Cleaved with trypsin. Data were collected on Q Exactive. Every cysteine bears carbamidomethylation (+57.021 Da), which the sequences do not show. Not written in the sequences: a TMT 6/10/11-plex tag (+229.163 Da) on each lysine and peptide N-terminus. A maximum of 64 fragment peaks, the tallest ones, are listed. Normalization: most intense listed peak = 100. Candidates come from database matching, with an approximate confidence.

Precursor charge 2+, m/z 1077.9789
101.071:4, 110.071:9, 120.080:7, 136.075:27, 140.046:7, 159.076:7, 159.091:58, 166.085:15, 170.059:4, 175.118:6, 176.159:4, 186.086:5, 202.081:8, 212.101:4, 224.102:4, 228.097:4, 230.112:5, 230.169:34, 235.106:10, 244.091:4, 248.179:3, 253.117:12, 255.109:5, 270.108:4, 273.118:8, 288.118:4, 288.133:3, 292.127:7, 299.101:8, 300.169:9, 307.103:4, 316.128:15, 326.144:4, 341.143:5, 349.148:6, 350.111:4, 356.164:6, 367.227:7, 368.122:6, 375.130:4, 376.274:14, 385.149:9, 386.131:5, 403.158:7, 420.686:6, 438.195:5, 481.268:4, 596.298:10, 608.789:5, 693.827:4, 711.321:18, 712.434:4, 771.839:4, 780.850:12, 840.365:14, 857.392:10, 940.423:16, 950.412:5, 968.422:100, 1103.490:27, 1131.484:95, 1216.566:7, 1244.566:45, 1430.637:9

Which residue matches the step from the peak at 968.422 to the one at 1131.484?
Here the gap is 163.062, a match for tyrosine (Y) with its residue mass of 163.063.

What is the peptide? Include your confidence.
{"HNDDEQYIWESAAGGSF": "99%"}

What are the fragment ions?
  968.422 b6
  1131.484 b7
  159.091 W immonium
  1244.566 b8
  230.169 intact tag
  136.075 Y immonium
  1103.490 a7
  711.321 b4
  940.423 a6
  166.085 y1
  316.128 internal WE
  840.365 b5
  253.117 y2
  596.298 b3
  235.106 y2-H2O
  385.149 internal WES-H2O
  1430.637 b9
  110.071 H immonium
  300.169 internal IW
  273.118 internal AGGS
  202.081 internal GGS
  1216.566 a8
  367.227 b1
  403.158 internal WES
  159.076 internal SA
  292.127 y3-H2O
  120.080 F immonium
  349.148 y4-H2O
  230.112 internal SAA
  186.086 internal AGG
  438.195 y5
  950.412 b6-H2O
  101.071 Q immonium
  481.268 b2
  270.108 internal ESA-H2O
  288.118 internal ESA
  771.839 b10-NH3++
  212.101 internal SAA-H2O
  288.133 internal WE-CO